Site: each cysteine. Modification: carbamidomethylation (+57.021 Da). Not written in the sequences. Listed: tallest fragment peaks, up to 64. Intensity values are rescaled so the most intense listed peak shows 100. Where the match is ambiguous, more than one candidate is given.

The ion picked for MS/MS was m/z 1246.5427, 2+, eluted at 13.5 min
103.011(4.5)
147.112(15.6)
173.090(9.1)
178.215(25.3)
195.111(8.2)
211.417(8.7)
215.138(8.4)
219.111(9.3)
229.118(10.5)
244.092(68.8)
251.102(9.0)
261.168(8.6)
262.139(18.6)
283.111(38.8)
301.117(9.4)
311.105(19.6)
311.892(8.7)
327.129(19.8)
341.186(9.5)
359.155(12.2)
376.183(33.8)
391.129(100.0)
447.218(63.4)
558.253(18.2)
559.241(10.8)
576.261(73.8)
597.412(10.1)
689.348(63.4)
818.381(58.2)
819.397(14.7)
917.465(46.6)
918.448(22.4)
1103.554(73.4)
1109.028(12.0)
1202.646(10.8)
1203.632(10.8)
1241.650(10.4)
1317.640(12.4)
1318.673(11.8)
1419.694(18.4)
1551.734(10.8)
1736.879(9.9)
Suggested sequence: DQM[Oxidation]YSDGNFTDVSVVEIEANDK
Certainty: firm
Elemental formula: C104H158N26O43S | Theoretical neutral mass: 2491.0697 Da | Error: +0.5 ppm | Explained intensity: 75% | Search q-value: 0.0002 | Observed mass: 2491.071 Da | Order not fixed by the main ion series: D1-Q2, Y4-T10, D11-V12, S13-V14
Explained peaks:
y1	147.112
VE internal	229.118
b2	244.092
YS internal	251.102
y2	262.139
M[Oxidation]Y-CO internal	283.111
M[Oxidation]Y internal	311.105
b3-CH4SO	327.129
y3-NH3	359.155
y3	376.183
b3	391.129
y4	447.218
y5-H2O	558.253
y5-NH3	559.241
y5	576.261
y6	689.348
y7	818.381
y8	917.465
y10	1103.554
y12	1317.640

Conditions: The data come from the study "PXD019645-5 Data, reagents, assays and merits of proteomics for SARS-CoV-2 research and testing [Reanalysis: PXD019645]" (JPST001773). The sample was digested using trypsin. Instrument for these spectra: Orbitrap Fusion Lumos.